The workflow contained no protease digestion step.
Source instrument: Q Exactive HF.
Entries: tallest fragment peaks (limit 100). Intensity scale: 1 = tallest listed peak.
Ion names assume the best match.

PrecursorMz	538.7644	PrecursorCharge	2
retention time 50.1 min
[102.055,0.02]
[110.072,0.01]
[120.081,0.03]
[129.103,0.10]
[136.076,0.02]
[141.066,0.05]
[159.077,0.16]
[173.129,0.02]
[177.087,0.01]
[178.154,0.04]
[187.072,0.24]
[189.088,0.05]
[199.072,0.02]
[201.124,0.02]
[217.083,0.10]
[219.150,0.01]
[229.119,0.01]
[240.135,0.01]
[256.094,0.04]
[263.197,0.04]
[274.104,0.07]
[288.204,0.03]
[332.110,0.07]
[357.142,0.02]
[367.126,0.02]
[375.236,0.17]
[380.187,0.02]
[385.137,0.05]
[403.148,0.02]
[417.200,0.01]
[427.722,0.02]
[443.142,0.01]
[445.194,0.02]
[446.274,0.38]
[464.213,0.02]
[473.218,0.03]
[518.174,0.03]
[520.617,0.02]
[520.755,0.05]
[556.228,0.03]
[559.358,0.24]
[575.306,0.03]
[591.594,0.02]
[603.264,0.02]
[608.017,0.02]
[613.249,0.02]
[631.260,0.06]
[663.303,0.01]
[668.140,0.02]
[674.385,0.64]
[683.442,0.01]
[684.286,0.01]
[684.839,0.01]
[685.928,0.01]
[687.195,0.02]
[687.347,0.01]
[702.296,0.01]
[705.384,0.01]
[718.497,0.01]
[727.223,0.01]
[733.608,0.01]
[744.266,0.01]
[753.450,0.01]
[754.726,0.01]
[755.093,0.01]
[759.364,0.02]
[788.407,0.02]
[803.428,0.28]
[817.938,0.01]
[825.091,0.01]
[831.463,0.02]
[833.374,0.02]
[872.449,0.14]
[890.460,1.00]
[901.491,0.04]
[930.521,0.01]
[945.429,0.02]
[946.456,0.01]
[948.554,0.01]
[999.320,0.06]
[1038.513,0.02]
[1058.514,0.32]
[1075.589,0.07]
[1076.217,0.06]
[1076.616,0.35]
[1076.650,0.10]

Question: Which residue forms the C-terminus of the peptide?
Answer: Residue: leucine or isoleucine (L/I).

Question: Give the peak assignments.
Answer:
m/z 288.204: y2
m/z 375.236: y3
m/z 446.274: y4
m/z 559.358: y5
m/z 674.385: y6
m/z 803.428: y7
m/z 890.460: y8
m/z 187.072: b2
m/z 274.104: b3
m/z 403.148: b4
m/z 518.174: b5
m/z 631.260: b6
m/z 702.296: b7
m/z 945.429: b9
m/z 473.218: b9(2+)
m/z 872.449: y8-H2O
m/z 256.094: b3-H2O
m/z 385.137: b4-H2O
m/z 613.249: b6-H2O
m/z 684.286: b7-H2O
m/z 464.213: b9-H2O(2+)
m/z 159.077: a2
m/z 603.264: a6
m/z 189.088: internal-ES-CO
m/z 199.072: internal-ES-H2O
m/z 201.124: internal-DL-CO
m/z 217.083: internal-ES
m/z 229.119: internal-DL
m/z 332.110: internal-SED
m/z 445.194: internal-SEDL
m/z 102.055: E immonium

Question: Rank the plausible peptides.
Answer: GESEDLASRL
Probability: 0.99

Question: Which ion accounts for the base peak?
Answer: The ion y8 accounts for m/z 890.460: the last 8 residues (SEDLASRL), charge 1+.

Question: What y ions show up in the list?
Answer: y2, y3, y4, y5, y6, y7 and y8.